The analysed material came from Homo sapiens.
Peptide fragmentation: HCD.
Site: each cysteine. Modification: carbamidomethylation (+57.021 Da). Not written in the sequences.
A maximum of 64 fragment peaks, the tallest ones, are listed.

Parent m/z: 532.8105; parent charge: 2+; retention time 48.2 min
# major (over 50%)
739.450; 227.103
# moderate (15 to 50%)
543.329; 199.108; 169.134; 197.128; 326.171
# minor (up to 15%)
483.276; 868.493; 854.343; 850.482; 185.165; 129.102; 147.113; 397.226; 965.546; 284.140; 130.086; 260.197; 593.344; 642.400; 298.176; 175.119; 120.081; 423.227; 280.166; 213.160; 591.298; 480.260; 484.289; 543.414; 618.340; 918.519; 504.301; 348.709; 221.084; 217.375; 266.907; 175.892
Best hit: VPEPVPWLK
Confidence: high
Modified residues: none; Matched intensity: 90%; Source protein: Pre-rRNA-processing protein TSR1 homolog (TSR1, Q2NL82); Location: 783-791; Protein's organism: Homo sapiens; Residues whose order the peaks leave open: P6-W7
Fragment ions:
m/z 147.113: y1
m/z 260.197: y2
m/z 543.329: y4
m/z 642.400: y5
m/z 739.450: y6
m/z 868.493: y7
m/z 965.546: y8
m/z 483.276: y8++
m/z 197.128: b2
m/z 326.171: b3
m/z 423.227: b4
m/z 129.102: y1-H2O
m/z 130.086: y1-NH3
m/z 850.482: y7-H2O
m/z 169.134: a2
m/z 298.176: a3
m/z 199.108: int(PE-CO)
m/z 227.103: int(PE)
m/z 284.140: int(PW)
m/z 397.226: int(PWL)
m/z 480.260: int(PVPW)
m/z 593.344: int(PVPWL)